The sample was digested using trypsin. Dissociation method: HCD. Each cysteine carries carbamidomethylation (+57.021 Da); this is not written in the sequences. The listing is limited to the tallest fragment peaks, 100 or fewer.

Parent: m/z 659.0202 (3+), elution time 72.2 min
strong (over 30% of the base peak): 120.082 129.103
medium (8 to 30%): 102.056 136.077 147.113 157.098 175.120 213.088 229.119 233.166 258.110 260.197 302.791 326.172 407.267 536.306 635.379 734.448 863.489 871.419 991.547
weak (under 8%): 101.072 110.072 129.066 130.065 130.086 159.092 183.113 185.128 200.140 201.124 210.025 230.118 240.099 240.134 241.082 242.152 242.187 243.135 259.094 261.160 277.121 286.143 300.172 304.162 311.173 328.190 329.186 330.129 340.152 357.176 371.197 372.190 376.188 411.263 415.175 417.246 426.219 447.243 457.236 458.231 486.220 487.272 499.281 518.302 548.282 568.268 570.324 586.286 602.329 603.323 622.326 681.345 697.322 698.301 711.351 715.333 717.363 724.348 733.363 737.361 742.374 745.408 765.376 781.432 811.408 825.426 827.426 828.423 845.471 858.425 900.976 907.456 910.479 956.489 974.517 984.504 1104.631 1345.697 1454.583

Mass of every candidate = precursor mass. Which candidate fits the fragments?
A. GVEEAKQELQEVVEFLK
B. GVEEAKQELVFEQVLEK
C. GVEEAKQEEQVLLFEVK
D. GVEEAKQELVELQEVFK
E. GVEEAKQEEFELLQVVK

A
Matches among the b and y ions: 19 for A, 12 for B, 11 for C, 12 for D and 10 for E.

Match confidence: confident
Fragment ions: 101.072 is imm Q, 102.056 is imm E, 120.082 is imm F, 129.103 is a2, 130.086 is y1-NH3, 147.113 is y1, 157.098 is b2, 200.140 is internal-AK, 201.124 is internal-VE-CO, 229.119 is internal-VE, 233.166 is internal-FL-CO, 240.099 is internal-QE-H2O, 241.082 is internal-EE-H2O, 242.152 is internal-LQ, 242.187 is y2-H2O, 243.135 is internal-EL, 258.110 is internal-QE, 259.094 is internal-EE, 260.197 is y2, 261.160 is internal-FL, 277.121 is internal-EF, 286.143 is b3, 328.190 is internal-EVV, 330.129 is internal-EEA, 357.176 is internal-QEV, 376.188 is internal-VEF, 407.267 is y3, 415.175 is b4, 486.220 is b5, 487.272 is y8-H2O^2+, 518.302 is y4-H2O, 536.306 is y4, 635.379 is y5, 734.448 is y6, 742.374 is b7, 745.408 is y12^2+, 845.471 is y14^2+, 858.425 is b15^2+, 863.489 is y7, 871.419 is b8, 900.976 is y15-H2O^2+, 974.517 is y8-NH3, 984.504 is b9, 991.547 is y8, 1104.631 is y9